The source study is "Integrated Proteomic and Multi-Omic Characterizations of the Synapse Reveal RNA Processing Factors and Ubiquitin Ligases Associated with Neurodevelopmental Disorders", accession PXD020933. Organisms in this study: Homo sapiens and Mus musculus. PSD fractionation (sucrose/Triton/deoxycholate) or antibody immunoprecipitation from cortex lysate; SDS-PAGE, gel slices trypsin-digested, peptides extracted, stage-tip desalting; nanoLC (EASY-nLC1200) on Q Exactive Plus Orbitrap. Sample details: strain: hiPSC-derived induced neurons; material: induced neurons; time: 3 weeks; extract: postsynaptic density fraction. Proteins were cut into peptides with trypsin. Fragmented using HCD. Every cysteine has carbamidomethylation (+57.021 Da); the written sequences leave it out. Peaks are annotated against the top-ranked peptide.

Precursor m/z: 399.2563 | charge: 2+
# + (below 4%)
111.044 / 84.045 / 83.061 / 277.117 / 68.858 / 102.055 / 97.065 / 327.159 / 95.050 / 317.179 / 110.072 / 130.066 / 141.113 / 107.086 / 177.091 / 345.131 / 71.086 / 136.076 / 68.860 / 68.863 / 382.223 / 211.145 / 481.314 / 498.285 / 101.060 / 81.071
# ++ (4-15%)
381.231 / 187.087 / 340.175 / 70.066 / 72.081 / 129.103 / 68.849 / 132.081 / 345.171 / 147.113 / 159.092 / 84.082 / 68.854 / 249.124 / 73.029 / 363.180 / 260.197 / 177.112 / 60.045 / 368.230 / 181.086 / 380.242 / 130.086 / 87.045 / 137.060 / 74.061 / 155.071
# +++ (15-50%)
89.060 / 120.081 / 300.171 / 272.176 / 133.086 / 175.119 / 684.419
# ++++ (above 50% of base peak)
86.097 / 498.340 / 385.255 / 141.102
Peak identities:
| m/z | ion |
|---|---|
| 175.12 | y1 +R |
| 385.26 | y3 +PI |
| 498.34 | y4 +L |
| 300.17 | b3 +KGN |
| 368.23 | y3-NH3 |
| 481.31 | y4-NH3 |
| 272.18 | a3 |
| 211.15 | internal-LP |
| 70.07 | imm P |
| 84.08 | imm K-NH3 |
| 86.10 | imm L/I |
Rank 1: KGNLPIR - 60%
Precursor neutral mass: 796.498 Da